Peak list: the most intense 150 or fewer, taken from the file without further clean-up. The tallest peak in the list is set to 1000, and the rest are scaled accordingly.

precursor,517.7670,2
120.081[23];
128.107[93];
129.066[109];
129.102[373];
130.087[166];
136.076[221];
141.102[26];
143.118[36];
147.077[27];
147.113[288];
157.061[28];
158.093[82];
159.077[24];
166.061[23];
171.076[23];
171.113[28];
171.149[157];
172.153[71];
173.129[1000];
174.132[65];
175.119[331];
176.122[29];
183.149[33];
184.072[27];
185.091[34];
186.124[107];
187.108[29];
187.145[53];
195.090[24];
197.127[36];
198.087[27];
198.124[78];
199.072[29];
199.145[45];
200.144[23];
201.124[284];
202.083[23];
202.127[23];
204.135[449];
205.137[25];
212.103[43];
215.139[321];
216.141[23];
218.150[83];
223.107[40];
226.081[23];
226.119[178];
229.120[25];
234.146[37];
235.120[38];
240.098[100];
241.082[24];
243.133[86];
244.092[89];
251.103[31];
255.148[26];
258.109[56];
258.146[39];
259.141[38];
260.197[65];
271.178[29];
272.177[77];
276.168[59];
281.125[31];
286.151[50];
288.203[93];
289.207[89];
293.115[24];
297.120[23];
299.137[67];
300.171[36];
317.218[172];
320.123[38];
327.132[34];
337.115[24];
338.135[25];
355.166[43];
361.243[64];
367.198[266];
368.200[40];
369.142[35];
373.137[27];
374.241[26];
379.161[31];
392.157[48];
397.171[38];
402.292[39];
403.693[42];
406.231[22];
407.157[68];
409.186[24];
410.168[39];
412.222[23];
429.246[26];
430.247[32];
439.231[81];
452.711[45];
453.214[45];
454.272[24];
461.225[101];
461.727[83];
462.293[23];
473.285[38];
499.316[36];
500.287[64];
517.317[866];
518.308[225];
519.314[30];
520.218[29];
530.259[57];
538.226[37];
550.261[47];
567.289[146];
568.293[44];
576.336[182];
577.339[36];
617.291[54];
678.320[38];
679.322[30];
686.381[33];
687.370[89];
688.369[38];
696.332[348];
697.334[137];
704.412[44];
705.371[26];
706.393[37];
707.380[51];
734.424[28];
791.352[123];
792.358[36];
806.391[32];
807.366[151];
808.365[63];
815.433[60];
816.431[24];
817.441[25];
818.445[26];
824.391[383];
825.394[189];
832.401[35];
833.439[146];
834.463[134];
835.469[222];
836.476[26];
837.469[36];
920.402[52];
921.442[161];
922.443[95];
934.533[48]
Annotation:
175.12  y1
276.17  y2
439.23  y3
567.29  y4
696.33  y5
824.39  y6
921.44  y7
461.23  y7++
158.09  y1-NH3
259.14  y2-NH3
550.26  y4-NH3
678.32  y5-H2O
807.37  y6-NH3
403.69  y6-H2O++
452.71  y7-NH3++
183.15  a2
136.08  imm(Y)
176.12  y1 isotope
453.21  y7-NH3++ isotope
461.73  y7++ isotope
568.29  y4 isotope
679.32  y5-H2O isotope
697.33  y5 isotope
808.37  y6-NH3 isotope
825.39  y6 isotope
922.44  y7 isotope
Candidate: IPQEQYTR
Posterior probability: 99%
Modifications: none | Intensity explained: 23% | Protein: site-specific DNA-methyltransferase (adenine-specific) (PMI2479, B4EWU6) | Protein positions: 629-636 | Residues the ladder does not order: none
Probable co-eluting peptide: IESSSYYGK/2 at m/z 517.25, with y1 147.11, y2 204.14, b2 243.13, y3 367.20, y4 530.26, y5 617.29, y7 791.35, y8 920.40

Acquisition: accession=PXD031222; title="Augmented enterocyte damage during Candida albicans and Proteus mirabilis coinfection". Organisms in this study: Candida albicans and Proteus mirabilis HI4320. Proteolysis: trypsin. Instrument of acquisition: Q Exactive HF.